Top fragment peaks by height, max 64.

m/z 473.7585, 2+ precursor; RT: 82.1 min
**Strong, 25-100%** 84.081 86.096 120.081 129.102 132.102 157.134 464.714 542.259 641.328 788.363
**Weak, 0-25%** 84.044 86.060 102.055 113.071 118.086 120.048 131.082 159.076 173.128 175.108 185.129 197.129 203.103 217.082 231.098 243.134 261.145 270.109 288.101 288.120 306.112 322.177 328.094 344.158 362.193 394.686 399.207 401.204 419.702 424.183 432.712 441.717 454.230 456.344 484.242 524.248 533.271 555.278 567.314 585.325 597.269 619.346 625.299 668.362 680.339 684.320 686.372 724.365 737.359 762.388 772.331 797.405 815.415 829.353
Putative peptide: ALSEALTEL
How sure: 98%
Modified residues: none; Elemental formula: C41H71N9O16; Calculated monoisotopic mass: 945.5019 Da; Mass error: +0.6 ppm; Intensity explained: 38%; Bond coverage: 5 of 8; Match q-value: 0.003; Taxon: Homo sapiens; Observed mass: 945.502 Da; Order taken from the database: A1-L2, S3-E4, A5-L6
Annotation: {"E-18 immonium": 84.044, "L/I immonium": 86.096, "E immonium": 102.055, "y1": 132.102, "a2": 157.134, "b2": 185.129, "y2-18": 243.134, "y2": 261.145, "internal SEA-18": 270.109, "internal SEA": 288.120, "y3": 362.193, "b4": 401.204, "b5-18": 454.230, "b6-18": 567.314, "b6": 585.325, "b7-18": 668.362, "b7": 686.372, "y7": 762.388, "b8-18": 797.405, "b8": 815.415}

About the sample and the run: The sample was prepared from Homo sapiens. Recorded for this sample: run type: fraction series; strain: SK-N-MC expressing HLA-A*02:01; material: cells; health: Ewing sarcoma; treatment: interferon gamma; dose: 100 IU/mL; time: 24 h; extract: HLA class I peptides (bb7.2 immunoprecipitation); fraction: 1. The peptides went into the measurement without being digested by a protease. Instrument: Orbitrap Fusion; fragmentation: HCD.